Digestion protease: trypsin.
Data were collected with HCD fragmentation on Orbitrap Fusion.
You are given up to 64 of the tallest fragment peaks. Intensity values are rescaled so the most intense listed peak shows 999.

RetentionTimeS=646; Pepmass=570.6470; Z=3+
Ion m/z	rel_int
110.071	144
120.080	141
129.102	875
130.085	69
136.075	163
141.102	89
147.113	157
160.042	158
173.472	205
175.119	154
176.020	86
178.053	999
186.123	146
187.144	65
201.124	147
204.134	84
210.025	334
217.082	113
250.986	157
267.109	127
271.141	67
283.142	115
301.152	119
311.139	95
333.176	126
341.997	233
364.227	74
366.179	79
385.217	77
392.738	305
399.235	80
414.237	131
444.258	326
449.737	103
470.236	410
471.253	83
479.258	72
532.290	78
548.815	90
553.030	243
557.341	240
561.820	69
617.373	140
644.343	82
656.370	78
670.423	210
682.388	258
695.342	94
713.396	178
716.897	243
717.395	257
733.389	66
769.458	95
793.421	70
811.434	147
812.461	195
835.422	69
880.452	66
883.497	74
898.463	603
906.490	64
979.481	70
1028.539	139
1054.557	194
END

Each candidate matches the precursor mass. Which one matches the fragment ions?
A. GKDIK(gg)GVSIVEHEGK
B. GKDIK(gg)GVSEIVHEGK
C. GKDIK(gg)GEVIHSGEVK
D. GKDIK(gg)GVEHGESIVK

B; GKDIK(gg)GVSEIVHEGK. b and y ion matches: 14 for A, 16 for B, 9 for C and 12 for D.

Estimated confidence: 99%
Ion assignments:
- y1-H2O, 129.102
- y8, 898.463
- y4, 470.236
- y6, 682.388
- b7, 812.461
- y10, 1054.557
- b6, 713.396
- y1, 147.113
- y7, 811.434
- b2, 186.123
- imm. H, 110.071
- b9, 1028.539
- b4, 414.237
- y3, 333.176
- b3, 301.152
- b3-H2O, 283.142
- y8 2+, 449.737
- y2, 204.134
- int(DIK(gg)), 471.253
- int(K(gg)GV), 399.235
- int(VHE), 366.179
- b5, 656.370
- int(EIVH), 479.258
- y7-H2O, 793.421
- y1-NH3, 130.085
- y8-H2O, 880.452